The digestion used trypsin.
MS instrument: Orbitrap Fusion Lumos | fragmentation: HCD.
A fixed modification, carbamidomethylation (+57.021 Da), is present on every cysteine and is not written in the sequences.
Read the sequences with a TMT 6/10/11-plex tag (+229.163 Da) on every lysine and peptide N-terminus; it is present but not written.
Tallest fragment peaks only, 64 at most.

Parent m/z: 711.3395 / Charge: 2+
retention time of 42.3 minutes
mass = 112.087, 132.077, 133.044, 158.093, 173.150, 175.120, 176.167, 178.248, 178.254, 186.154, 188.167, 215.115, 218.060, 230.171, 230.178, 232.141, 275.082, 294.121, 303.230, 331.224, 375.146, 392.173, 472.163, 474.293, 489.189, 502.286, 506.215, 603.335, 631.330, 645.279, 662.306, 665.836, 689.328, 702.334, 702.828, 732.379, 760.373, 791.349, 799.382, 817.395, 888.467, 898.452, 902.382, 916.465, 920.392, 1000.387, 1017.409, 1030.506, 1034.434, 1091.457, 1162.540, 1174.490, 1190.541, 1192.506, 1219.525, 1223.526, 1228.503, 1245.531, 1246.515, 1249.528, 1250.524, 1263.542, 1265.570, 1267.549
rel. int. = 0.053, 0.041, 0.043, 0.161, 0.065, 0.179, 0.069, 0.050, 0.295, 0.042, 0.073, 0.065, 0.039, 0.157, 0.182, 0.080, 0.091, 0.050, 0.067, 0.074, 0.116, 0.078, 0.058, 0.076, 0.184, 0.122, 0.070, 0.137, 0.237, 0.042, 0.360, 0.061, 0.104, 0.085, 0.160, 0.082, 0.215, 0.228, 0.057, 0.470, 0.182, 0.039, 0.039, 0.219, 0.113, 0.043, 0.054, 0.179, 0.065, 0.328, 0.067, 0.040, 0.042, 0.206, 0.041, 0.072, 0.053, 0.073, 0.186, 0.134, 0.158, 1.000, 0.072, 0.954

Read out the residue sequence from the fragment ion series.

Precursor m/z = 711.3395, charge = 2+, neutral mass = 1420.664 Da.

y series, read from the C-terminus, starting from water plus a proton (19.018):
y1 175.120: +156.102 = R
y2 232.141: +57.021 = G
y3 392.173: +160.032 = C(+57.02)
y4 506.215: +114.042 = N
y? 662.306: +156.091 = tentatively R, or G + V, order unknown
y? 791.349: +129.043 = E
y? 920.392: +129.043 = E
y? 1034.434: +114.042 = N
y? 1091.457: +57.023 = G
Going from the last y ion to the whole peptide (MH+): 330.21 = T with the terminal +229.16

b series, N-terminal end first, starting from the mass of a proton (1.007):
b1 331.224: +330.217 = T with the terminal +229.16
b3 502.286: +171.062 = tentatively G + N, order unknown
b4 631.330: +129.044 = E
b5 760.373: +129.043 = E
b6 817.395: +57.022 = G
b7 916.465: +99.070 = V
b8 1030.506: +114.041 = N
b9 1190.541: +160.035 = C(+57.02)
Delta (MH+ - H2O - last b): 213.12 = tentatively G + R, or N + V, order unknown

This spectrum was matched to TGNEEGVNCGR, which has a computed mass of 1420.657 Da.

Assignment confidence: 99%
What each peak is: 175.12 is y1 | 232.14 is y2 | 392.17 is y3 | 506.22 is y4 | 662.31 is y6 | 791.35 is y7 | 920.39 is y8 | 1034.43 is y9 | 1091.46 is y10 | 331.22 is b1 | 502.29 is b3 | 631.33 is b4 | 760.37 is b5 | 817.40 is b6 | 916.47 is b7 | 1030.51 is b8 | 1190.54 is b9 | 158.09 is y1-NH3 | 215.12 is y2-NH3 | 375.15 is y3-NH3 | 489.19 is y4-NH3 | 645.28 is y6-NH3 | 902.38 is y8-H2O | 1017.41 is y9-NH3 | 799.38 is b6-H2O | 898.45 is b7-H2O | 474.29 is a3 | 603.34 is a4 | 732.38 is a5 | 888.47 is a7 | 1162.54 is a9 | 702.33 is prec-H2O^2 | 702.83 is prec-NH3^2 | 218.06 is internal-CG | 275.08 is internal-NC | 112.09 is imm(R-NH3) | 133.04 is imm(C(cam)) | 230.17 is tag ion